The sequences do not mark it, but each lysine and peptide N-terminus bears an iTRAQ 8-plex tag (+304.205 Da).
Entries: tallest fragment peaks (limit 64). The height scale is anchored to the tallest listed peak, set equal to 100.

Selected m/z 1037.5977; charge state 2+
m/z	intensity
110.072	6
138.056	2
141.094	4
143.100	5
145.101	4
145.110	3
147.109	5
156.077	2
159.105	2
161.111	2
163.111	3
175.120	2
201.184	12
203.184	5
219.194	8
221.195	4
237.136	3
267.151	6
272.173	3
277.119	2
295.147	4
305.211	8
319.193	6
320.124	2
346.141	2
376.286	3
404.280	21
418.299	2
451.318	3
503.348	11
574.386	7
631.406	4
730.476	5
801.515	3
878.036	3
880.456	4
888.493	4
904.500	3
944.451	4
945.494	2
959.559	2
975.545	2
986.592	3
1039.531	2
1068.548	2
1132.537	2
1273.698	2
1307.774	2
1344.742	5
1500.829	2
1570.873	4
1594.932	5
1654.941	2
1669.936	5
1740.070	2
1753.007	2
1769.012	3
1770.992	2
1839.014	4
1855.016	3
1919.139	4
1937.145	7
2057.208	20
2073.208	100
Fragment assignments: -
Possible peptides: no reliable match
Neutral mass: 2073.181 Da

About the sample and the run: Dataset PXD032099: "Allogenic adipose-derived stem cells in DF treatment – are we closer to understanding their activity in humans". The sample was obtained from Homo sapiens. Digestion enzyme: trypsin. The instrument used was Q Exactive. The software merged each recognised isotope cluster into one peak at charge 1.